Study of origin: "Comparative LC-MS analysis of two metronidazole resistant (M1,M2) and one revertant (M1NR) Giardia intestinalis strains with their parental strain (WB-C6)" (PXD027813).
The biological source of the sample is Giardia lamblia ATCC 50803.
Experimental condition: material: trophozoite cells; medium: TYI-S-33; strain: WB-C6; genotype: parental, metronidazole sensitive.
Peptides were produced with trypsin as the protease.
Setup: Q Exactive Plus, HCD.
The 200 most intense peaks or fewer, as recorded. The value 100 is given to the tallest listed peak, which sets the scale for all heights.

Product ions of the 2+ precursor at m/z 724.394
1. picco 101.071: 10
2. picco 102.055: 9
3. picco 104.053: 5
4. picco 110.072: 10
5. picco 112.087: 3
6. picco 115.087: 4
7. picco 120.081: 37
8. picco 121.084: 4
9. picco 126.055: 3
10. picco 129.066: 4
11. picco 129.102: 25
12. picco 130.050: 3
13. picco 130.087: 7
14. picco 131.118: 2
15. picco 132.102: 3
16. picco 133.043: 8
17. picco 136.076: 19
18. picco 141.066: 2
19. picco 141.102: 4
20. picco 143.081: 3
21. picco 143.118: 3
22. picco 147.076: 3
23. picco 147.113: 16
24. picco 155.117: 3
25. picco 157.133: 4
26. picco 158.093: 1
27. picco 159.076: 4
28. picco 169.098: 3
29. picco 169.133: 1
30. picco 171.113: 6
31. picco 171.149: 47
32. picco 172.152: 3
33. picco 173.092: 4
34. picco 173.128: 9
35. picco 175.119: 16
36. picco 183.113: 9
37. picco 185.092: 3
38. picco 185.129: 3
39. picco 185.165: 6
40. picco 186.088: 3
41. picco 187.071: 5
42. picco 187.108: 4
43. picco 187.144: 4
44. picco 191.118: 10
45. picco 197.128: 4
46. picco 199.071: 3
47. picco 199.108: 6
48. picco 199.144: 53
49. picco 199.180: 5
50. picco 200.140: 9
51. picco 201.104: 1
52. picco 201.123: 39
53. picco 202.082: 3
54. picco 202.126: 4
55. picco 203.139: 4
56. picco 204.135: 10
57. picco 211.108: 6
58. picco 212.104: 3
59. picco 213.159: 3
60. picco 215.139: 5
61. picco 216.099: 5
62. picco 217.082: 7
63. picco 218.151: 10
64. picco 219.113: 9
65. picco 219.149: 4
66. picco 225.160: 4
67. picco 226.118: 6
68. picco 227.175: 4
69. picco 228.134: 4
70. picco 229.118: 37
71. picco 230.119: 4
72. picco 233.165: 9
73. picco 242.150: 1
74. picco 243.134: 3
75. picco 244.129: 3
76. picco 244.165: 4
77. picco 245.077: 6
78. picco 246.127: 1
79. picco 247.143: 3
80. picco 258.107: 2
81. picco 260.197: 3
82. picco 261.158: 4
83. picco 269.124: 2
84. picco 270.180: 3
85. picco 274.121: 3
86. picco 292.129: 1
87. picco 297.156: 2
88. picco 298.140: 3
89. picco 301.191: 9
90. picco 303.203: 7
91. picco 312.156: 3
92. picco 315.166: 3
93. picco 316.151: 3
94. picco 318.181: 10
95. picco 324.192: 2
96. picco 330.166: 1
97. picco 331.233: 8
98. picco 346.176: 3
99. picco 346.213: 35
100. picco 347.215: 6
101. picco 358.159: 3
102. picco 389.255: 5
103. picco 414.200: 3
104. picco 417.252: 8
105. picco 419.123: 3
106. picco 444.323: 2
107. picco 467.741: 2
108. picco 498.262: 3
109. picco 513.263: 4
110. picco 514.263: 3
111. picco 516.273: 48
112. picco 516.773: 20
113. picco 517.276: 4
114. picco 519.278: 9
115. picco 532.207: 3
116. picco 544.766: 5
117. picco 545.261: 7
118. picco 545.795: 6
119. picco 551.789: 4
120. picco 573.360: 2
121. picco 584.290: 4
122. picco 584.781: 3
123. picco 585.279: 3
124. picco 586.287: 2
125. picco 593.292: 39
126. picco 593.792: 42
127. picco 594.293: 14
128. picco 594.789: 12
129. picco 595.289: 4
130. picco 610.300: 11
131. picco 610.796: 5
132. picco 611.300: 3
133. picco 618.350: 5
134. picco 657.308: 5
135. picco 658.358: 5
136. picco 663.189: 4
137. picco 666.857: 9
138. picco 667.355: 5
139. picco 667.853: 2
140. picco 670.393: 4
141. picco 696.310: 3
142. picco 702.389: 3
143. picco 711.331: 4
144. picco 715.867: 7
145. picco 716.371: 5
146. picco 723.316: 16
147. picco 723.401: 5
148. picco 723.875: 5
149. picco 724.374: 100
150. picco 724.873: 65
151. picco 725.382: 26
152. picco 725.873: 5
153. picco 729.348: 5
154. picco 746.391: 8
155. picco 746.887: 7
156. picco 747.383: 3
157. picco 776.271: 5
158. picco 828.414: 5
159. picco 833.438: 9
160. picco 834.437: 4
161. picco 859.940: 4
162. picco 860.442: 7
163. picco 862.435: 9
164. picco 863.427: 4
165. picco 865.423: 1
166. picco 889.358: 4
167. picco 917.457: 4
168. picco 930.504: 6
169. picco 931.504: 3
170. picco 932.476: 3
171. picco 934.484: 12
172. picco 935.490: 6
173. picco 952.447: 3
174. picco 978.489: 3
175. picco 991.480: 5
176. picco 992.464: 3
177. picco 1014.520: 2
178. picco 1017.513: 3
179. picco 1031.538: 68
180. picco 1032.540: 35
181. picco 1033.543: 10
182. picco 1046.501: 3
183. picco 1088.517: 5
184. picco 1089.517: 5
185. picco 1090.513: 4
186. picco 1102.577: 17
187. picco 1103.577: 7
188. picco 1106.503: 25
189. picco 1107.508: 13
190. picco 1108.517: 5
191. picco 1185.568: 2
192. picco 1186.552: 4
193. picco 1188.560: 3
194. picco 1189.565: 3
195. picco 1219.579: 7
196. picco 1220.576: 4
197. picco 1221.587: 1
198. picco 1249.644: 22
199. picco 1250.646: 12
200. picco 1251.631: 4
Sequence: VVFAPTSQVSE[+57.0215]VK, 50%; anything else, 50%
Measured neutral mass: 1446.773 Da
Fragment ions: 147.113 = y1, 519.278 = y4, 618.350 = y5, 833.438 = y7, 934.484 = y8, 467.741 = y8²⁺, 1031.538 = y9, 516.273 = y9²⁺, 1102.577 = y10, 551.789 = y10²⁺, 1249.644 = y11, 199.144 = b2, 346.213 = b3, 417.252 = b4, 702.389 = b7, 129.102 = y1-H2O, 130.087 = y1-NH3, 917.457 = y8-NH3, 1014.520 = y9-NH3, 171.149 = a2, 389.255 = a4, 297.156 = int(SQV-H2O), 315.166 = int(SQV), 318.181 = int(VFA), 414.200 = int(PTSQ), 101.071 = imm Q, 120.081 = imm F, 121.084 = imm F 13C, 172.152 = a2 13C, 347.215 = b3 13C, 516.773 = y9²⁺ 13C, 517.276 = y9²⁺ 13C2, 834.437 = y7 13C, 935.490 = y8 13C, 1032.540 = y9 13C, 1033.543 = y9 13C2, 1103.577 = y10 13C, 1250.646 = y11 13C